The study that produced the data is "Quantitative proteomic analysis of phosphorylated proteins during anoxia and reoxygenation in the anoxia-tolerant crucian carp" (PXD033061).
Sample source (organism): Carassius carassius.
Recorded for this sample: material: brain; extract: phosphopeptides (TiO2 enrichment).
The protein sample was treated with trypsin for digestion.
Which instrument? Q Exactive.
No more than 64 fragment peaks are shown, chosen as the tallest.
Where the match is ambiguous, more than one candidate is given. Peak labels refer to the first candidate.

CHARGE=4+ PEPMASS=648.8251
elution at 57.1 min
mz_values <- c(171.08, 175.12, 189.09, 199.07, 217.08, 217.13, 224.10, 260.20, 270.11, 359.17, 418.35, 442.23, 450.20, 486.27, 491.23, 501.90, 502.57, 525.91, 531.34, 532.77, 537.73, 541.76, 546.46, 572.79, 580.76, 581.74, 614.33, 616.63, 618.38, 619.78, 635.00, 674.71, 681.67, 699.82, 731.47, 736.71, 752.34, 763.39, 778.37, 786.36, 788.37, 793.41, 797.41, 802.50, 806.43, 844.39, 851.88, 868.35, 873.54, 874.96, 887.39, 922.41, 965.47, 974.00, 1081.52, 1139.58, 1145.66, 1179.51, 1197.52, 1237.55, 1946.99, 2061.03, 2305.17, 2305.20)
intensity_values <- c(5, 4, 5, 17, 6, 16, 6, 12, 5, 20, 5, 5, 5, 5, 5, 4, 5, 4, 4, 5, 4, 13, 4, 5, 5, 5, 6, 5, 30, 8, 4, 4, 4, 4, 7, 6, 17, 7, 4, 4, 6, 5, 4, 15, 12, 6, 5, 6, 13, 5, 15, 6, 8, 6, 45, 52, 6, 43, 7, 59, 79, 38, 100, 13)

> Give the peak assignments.
189.09 is a(2), 199.07 is b(2)-H2O, 217.08 is b(2), 260.20 is y(2), 270.11 is b(3)-H2O, 359.17 is internal PFN, 491.23 is b(9)^2, 531.34 is y(5), 618.38 is y(6), 731.47 is y(7), 736.71 is y(22)^3, 778.37 is b(24)^3, 797.41 is y(17)-H2O^2, 802.50 is y(8), 806.43 is y(17)^2, 844.39 is b(8), 851.88 is b(17)-NH3^2, 873.54 is y(9), 874.96 is y(18)^2, 887.39 is b(18)-NH3^2, 922.41 is b(19)-H2O^2, 974.00 is y(20)^2, 1145.66 is y(12), 1946.99 is y(20), 2061.03 is y(21), 2305.17 is y(23)

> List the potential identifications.
ESAPFNPTHSNAGHSGQAALSATVLK, 0.99

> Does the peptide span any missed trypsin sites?
Missed sites: 0.

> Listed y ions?
y2, y5, y6, y7, y8, y9, y12, y17, y18, y20, y21, y22 and y23.

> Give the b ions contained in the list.
b2, b8, b9 and b24.